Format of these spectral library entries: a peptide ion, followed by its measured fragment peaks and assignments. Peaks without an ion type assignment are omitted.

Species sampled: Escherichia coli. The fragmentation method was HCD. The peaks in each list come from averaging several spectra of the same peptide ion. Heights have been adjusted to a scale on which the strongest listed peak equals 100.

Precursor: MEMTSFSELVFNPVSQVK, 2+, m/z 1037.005
- 147.11;20 <y1>
- 169.13;33 <internal PV-CO>
- 197.13;26 <internal PV>
- 199.07;10 <internal SE-H2O>
- 212.10;9 <internal NP>
- 215.14;12 <internal EL-CO>
- 216.10;27 <internal SQ>
- 217.08;13 <internal SE>
- 228.13;9 <internal QV>
- 233.10;63 <a2>
- 243.08;10 <b2-H2O>
- 243.13;12 <internal EL>
- 246.18;16 <y2>
- 261.09;100 <b2>
- 262.12;16 <internal FN>
- 266.15;9 <internal PVS-H2O>
- 284.16;12 <internal PVS>
- 311.17;14 <internal NPV>
- 330.17;16 <internal SEL>
- 356.23;8 <y3-H2O>
- 357.21;11 <y3-NH3>
- 374.24;8 <y3>
- 392.13;14 <b3>
- 412.22;25 <internal PVSQ>
- 461.27;50 <y4>
- 511.29;15 <internal PVSQV>
- 657.39;70 <y6>
- 771.44;25 <y7>
- 918.50;34 <y8>
- 1017.57;21 <y9>
- 1130.66;13 <y10>
- 1346.73;17 <y12>
- 1493.80;8 <y13>
Posterior probability: 0.99